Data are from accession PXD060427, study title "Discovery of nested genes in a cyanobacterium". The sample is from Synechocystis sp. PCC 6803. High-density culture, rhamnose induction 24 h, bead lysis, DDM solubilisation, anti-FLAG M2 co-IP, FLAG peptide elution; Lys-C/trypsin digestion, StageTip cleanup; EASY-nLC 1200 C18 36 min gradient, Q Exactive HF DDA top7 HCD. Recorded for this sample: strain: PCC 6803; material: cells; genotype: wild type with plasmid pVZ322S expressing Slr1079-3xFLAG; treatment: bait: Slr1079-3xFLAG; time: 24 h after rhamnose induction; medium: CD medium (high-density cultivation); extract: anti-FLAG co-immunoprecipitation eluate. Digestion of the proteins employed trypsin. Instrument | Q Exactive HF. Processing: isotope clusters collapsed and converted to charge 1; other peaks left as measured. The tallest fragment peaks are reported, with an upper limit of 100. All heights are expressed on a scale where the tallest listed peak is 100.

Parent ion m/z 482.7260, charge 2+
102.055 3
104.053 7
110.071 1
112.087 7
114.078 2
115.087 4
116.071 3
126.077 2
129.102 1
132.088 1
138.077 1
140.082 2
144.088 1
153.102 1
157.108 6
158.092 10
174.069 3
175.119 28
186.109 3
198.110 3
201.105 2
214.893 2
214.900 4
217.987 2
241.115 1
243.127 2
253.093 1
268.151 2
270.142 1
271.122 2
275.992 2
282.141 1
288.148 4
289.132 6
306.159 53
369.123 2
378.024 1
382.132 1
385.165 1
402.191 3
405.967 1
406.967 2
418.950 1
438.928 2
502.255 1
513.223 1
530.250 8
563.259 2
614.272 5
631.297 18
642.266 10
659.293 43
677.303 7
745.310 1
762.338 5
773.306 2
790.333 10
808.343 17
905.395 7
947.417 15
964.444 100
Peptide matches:
1) RMNQEMR: 0.99
Modified residues: none; Elemental formula: C36H65N15O12S2; Calculated monoisotopic mass: 963.4379 Da; Matched intensity: 80%; Bond coverage: 6 of 6; Taxon: Synechocystis sp.; Order taken from the database: none
Peaks accounted for: 102.055: imm E | 104.053: imm M | 112.087: imm R-NH3 | 157.108: y1-H2O | 158.092: y1-NH3 | 175.119: y1 | 271.122: b2-NH3 | 288.148: b2 | 289.132: y2-NH3 | 306.159: y2 | 385.165: b3-NH3 | 402.191: b3 | 502.255: a4 | 513.223: b4-NH3 | 530.250: b4 | 563.259: y4 | 631.297: a5 | 642.266: b5-NH3 | 659.293: b5 | 677.303: y5 | 762.338: a6 | 773.306: b6-NH3 | 790.333: b6 | 808.343: y6 | 964.444: precursor